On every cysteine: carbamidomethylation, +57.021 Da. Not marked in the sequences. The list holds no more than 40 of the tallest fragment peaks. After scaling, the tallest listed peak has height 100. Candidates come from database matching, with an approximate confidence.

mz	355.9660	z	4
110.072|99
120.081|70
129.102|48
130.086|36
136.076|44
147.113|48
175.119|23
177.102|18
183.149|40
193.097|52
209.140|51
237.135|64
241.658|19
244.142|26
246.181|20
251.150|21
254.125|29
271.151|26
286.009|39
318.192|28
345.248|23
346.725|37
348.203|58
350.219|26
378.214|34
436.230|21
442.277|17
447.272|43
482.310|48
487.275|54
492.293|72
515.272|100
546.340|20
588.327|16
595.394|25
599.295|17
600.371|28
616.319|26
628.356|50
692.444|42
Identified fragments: immonium H 110.072; immonium F 120.081; y(1)-H2O 129.102; y(1)-NH3 130.086; y(1) 147.113; y(4)++ 241.658; y(2) 246.181; y(3) 345.248; y(6)++ 346.725; internal PIH 348.203; internal IHV 350.219; internal PIHV 447.272; y(4) 482.310; internal NRPF 515.272; internal PIHVV 546.340; a(5) 588.327; y(5) 595.394; b(5)-NH3 599.295; b(5) 616.319; y(6) 692.444
First choice: TNRPFLPIHVVK (0.99)
PTMs: none; Bond coverage: 7 of 11; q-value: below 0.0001; Residues whose order the peaks leave open: T1-F5

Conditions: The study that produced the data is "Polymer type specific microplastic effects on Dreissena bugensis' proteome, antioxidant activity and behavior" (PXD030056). The specimen is from Dreissena rostriformis bugensis. The protease here was trypsin. The peptides were measured on Q Exactive HF-X.